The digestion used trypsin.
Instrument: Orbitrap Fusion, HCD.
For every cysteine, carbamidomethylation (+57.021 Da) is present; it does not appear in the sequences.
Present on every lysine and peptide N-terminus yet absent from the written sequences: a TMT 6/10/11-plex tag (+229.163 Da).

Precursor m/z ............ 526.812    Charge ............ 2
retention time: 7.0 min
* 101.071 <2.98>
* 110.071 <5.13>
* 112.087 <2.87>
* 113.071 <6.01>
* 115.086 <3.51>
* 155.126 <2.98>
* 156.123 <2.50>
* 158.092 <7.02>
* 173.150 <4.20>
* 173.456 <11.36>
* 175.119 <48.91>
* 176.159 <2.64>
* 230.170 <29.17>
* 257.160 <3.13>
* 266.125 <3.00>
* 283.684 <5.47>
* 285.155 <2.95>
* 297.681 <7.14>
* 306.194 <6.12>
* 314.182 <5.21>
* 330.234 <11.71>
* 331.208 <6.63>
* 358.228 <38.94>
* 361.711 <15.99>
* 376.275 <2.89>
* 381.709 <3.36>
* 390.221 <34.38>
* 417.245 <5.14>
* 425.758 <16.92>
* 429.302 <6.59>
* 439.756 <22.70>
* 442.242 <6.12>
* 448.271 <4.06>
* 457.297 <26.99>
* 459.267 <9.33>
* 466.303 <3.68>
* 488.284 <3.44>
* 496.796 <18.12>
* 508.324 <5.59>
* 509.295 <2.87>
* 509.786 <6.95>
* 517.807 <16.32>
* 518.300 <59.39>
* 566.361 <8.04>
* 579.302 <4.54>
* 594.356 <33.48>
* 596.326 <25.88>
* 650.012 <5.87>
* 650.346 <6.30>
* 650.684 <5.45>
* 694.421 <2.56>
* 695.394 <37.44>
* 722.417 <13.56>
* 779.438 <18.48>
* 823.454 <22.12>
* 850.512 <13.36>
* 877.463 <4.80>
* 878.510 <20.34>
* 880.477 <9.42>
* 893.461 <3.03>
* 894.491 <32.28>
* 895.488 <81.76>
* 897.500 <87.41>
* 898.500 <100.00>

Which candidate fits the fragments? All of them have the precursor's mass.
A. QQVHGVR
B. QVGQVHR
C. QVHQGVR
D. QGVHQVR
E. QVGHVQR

C

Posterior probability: 0.99
Fragment ions: 175.119 is y_1 +R, 331.208 is y_3 +GV, 459.267 is y_4 +Q, 596.326 is y_5 +H, 695.394 is y_6 +V, 358.228 is b_1 +Q, 457.297 is b_2 +V, 594.356 is b_3 +H, 722.417 is b_4 +Q, 361.711 is b_4^2, 779.438 is b_5 +G, 390.221 is b_5^2, 878.510 is b_6 +V, 439.756 is b_6^2, 158.092 is y_1-NH3, 257.160 is y_2-NH3, 314.182 is y_3-NH3, 442.242 is y_4-NH3, 579.302 is y_5-NH3, 381.709 is b_5-NH3^2, 330.234 is a_1, 429.302 is a_2, 566.361 is a_3, 694.421 is a_4, 850.512 is a_6, 517.807 is p-H2O^2, 518.300 is p-NH3^2, 266.125 is internal HQ, 285.155 is internal QGV, 101.071 is imm Q, 110.071 is imm H, 112.087 is imm R-NH3, 230.170 is intact tag